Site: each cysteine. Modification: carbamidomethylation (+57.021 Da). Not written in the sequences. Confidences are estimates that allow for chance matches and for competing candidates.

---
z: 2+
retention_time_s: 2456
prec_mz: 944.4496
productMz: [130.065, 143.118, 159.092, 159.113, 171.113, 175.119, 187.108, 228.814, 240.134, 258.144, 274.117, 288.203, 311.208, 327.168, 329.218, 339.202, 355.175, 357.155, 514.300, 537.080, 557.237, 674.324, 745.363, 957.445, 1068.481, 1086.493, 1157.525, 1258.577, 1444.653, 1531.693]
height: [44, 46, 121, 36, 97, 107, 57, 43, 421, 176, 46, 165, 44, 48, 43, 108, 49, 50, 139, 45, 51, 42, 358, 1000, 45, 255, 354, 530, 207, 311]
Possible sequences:
1) VASVSWTAEPDACPELR | confident
Monoisotopic mass: 1886.8833 Da | Mass error: +0.7 ppm | Intensity explained: 92% | Protein's organism: Caulobacter vibrioides | Precursor neutral mass: 1886.885 Da | Stretches of unproven order: V1-A2, P10-D11, P14-E15
Assigned peaks:
- y1, 175.119
- y2, 288.203
- y4, 514.300
- y5, 674.324
- y6, 745.363
- y8, 957.445
- y9, 1086.493
- y10, 1157.525
- y11, 1258.577
- y12, 1444.653
- y13, 1531.693
- b2, 171.113
- b3, 258.144
- y9-H2O, 1068.481
- b3-H2O, 240.134
- b4-H2O, 339.202
- a2, 143.118
- int. SV-CO, 159.113
- int. SV, 187.108
- int. SW, 274.117
- immonium W, 159.092

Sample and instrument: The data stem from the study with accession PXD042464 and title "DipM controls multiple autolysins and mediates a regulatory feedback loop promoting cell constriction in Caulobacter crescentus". Organism of origin: Caulobacter vibrioides. The sample: strain: NA1000 derivative; material: cells; extract: anti-FLAG co-immunoprecipitation after formaldehyde crosslinking. Protein cleavage by trypsin. The peptide ions were fragmented by HCD; the mass spectrometer was Q Exactive Plus.